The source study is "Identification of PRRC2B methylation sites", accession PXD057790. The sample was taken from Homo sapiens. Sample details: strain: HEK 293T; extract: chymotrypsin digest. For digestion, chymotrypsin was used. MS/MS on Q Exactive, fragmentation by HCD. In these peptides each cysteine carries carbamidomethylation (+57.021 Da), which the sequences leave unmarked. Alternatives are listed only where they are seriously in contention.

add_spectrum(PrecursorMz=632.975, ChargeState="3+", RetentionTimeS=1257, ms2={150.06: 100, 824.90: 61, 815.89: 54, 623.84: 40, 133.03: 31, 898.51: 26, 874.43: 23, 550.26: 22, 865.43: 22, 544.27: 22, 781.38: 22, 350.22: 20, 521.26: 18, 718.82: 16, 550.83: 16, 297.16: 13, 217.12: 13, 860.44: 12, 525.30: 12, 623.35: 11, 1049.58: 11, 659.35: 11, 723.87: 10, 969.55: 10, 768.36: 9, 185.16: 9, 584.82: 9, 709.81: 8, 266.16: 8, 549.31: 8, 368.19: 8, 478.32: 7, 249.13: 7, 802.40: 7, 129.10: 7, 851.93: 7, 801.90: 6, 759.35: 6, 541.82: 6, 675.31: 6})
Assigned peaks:
y1	150.06
a2	185.16
y2	249.13
HK internal	266.16
b3	350.22
b4	478.32
b12++	659.35
b13++	723.87
b14++	781.38
b15-H2O++	815.89
b15++	824.90
b16-H2O++	865.43
b16++	874.43
Best hit: VLHKSKSEEAHAEDSVM (confident)
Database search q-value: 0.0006 | Organism: Homo sapiens